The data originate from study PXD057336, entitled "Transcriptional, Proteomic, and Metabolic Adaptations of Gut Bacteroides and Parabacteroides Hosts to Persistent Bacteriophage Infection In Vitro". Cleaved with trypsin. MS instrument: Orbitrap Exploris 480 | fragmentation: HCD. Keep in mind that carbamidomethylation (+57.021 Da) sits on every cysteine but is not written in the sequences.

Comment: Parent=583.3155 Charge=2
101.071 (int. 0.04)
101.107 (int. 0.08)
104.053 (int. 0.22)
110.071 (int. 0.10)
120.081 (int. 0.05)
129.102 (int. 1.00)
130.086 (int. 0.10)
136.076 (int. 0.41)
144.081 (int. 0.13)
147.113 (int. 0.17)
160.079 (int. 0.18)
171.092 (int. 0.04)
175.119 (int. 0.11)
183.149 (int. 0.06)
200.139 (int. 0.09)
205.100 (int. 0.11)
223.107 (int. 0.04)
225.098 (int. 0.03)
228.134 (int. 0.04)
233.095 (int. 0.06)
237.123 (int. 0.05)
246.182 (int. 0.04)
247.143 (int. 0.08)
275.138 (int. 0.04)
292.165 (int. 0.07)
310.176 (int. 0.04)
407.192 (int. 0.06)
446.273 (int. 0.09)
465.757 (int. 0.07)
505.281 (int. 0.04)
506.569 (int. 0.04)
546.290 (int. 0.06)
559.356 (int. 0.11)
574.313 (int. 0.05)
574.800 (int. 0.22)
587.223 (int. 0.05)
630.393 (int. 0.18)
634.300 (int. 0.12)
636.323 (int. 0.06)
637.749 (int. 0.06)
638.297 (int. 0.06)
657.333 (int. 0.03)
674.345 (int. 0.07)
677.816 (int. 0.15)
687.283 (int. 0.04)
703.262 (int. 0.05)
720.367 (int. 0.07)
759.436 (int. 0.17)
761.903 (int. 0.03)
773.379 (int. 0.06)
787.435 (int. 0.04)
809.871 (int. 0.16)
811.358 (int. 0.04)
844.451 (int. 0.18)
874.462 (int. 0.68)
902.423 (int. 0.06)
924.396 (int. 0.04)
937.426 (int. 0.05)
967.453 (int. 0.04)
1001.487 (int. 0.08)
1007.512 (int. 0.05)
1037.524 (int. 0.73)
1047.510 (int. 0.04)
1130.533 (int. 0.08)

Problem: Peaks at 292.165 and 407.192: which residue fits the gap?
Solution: A residue mass of 115.027, that of aspartate (D), matches the observed gap of 115.027.

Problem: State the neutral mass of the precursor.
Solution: Subtract 1.00728 from the m/z and multiply the result by 2: 1164.616 Da.

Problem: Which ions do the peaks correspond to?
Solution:
  175.119 y1 +R
  446.273 y4 +SIA
  559.356 y5 +L
  630.393 y6 +A
  759.436 y7 +E
  874.462 y8 +D
  1037.524 y9 +Y
  292.165 b2 +KY
  407.192 b3 +D
  275.138 b2-NH3
  101.107 a1
  574.313 precursor-H2O^2
  574.800 precursor-NH3^2
  136.076 imm Y

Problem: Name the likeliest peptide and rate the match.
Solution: KYDEALSIAR (prob. 99%)
Likely co-fragmented peptide: MTYSHEVEHMCVVK (3+, m/z 583.93): y1 147.113, b2 233.095, y2 246.182, y4 505.281, y5 636.323, y6 773.379, y7 902.423, y8 1001.487, y9 1130.533